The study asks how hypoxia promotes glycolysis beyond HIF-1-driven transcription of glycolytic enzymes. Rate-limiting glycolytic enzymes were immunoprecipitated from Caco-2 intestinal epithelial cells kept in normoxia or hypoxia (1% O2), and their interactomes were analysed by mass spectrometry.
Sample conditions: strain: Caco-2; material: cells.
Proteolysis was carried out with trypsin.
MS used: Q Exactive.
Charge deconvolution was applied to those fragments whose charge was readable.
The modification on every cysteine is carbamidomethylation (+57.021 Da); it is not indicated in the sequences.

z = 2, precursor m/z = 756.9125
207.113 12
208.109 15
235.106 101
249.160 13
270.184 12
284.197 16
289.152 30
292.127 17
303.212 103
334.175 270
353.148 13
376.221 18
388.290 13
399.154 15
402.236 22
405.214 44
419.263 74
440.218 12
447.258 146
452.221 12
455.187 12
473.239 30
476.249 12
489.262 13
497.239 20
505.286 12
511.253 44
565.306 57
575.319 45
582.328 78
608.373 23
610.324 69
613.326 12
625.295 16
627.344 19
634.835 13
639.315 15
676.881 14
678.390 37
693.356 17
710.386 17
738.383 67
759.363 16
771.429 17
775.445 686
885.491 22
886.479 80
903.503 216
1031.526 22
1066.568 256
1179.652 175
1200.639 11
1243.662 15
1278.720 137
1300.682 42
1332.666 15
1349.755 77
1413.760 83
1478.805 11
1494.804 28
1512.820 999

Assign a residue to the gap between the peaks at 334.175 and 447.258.
Peak-to-peak difference 113.083; matches leucine or isoleucine (L/I), residue mass 113.084.

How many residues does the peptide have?
Its length is 12 residues.

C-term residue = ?
That is arginine (R).

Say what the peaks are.
  303.212 y2
  565.306 y4
  678.390 y5
  775.445 y6
  903.503 y7
  1066.568 y8
  1179.652 y9
  1278.720 y10
  1349.755 y11
  235.106 b2
  334.175 b3
  447.258 b4
  610.324 b5
  738.383 b6
  885.491 y7-H2O
  886.479 y7-NH3
  207.113 a2
  419.263 a4
  582.328 a5
  710.386 a6
  1512.820 p
  284.197 int(AVL)
  292.127 int(YQ)
  376.221 int(VLY)
  405.214 int(LYQ)
  473.239 int(PLFD)

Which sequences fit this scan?
YAVLYQPLFDKR (confident)

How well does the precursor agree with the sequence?
Calculated m/z: 756.9141; error: -2.1 ppm.